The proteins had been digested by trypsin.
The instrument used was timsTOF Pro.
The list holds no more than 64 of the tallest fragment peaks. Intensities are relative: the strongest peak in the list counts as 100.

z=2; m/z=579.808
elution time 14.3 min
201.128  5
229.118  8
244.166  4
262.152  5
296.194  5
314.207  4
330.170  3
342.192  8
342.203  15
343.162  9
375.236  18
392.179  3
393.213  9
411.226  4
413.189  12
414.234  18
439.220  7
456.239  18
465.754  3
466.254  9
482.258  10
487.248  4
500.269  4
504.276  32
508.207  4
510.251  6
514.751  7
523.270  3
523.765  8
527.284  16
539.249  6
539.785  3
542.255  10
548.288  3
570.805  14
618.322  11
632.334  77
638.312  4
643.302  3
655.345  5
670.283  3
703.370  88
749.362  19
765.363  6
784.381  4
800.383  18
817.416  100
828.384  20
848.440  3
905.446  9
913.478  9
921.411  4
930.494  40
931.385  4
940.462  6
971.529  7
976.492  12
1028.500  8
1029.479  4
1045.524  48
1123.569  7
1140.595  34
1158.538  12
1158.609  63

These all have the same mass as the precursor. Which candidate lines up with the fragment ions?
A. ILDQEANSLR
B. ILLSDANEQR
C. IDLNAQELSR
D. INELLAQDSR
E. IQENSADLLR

Option C: IDLNAQELSR. In terms of matched b and y ions, the counts are 6 for A, 2 for B, 16 for C, 4 for D and 3 for E.

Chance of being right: 99%
Identified fragments: b2 229.118, y2 262.152, a3 314.207, b3 342.203, int(DLN) 343.162, y3 375.236, b4-NH3 439.220, b4 456.239, y8²⁺ 465.754, y4-NH3 487.248, y4 504.276, b5-NH3 510.251, y9-NH3²⁺ 514.751, y9²⁺ 523.270, b5 527.284, precursor-H2O²⁺ 570.805, y5 632.334, b6-NH3 638.312, b6 655.345, y6 703.370, b7 784.381, y7-NH3 800.383, y7 817.416, y8-NH3 913.478, y8 930.494, y9-NH3 1028.500, y9 1045.524, precursor 1158.609